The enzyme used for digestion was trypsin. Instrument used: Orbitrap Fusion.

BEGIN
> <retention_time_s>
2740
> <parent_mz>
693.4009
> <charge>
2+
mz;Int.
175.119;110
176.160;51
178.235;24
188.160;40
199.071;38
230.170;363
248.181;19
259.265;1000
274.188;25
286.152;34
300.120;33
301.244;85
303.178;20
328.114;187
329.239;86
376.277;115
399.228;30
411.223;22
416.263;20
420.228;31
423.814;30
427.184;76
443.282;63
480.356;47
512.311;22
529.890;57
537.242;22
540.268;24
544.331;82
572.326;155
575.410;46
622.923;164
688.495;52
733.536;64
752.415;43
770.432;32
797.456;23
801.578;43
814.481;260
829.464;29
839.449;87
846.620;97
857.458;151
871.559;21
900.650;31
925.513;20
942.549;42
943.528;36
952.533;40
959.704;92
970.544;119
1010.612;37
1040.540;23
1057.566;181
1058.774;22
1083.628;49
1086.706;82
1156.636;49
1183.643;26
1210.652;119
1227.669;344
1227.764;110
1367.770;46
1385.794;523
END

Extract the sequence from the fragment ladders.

The precursor appears at m/z 693.4009 with charge 2+; its neutral mass is 1384.787 Da.

In the y series, reading runs from the C-terminus and begins at water plus a proton (19.018):
y1 175.119: +156.101 = R
y2 303.178: +128.059 = Q
y3 416.263: +113.085 = L/I
y? 814.481: +398.218 = a stretch of undetermined residues
y? 943.528: +129.047 = E
y? 1057.566: +114.038 = N
Step from the last y ion to MH+: 328.23 = V with the terminal +229.16

The b ladder begins at 1.007 (a proton) and is read from the N-terminus:
b1 329.239: +328.232 = V with the terminal +229.16
b2 443.282: +114.043 = N
b3 572.326: +129.044 = E
b5 770.432: +198.106 = a gap (could be P + T, in either order)
b6 857.458: +87.026 = S
b7 970.544: +113.086 = L/I
b8 1083.628: +113.084 = L/I
From the final b ion to the whole peptide (MH+ minus water): 284.16 = a gap (could be Q + R, in either order)

Partial sequence: (tmt)-VNE(198.106 Da)SLLQR. Each L may be isoleucine.

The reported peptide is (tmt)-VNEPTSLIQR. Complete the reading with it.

PT accounts for the 198.106 gap (calc. 198.100).
The peptide's calculated mass is 1384.788 Da.

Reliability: 0.99
Annotated peaks: 175.119 -> y1 | 303.178 -> y2 | 416.263 -> y3 | 814.481 -> y7 | 943.528 -> y8 | 1057.566 -> y9 | 329.239 -> b1 | 443.282 -> b2 | 572.326 -> b3 | 770.432 -> b5 | 857.458 -> b6 | 970.544 -> b7 | 1083.628 -> b8 | 286.152 -> y2-17 | 797.456 -> y7-17 | 925.513 -> y8-18 | 1040.540 -> y9-17 | 752.415 -> b5-18 | 839.449 -> b6-18 | 952.533 -> b7-18 | 301.244 -> a1 | 544.331 -> a3 | 829.464 -> a6 | 942.549 -> a7 | 1385.794 -> parent | 399.228 -> PTSL internal | 512.311 -> PTSLI internal | 230.170 -> intact tag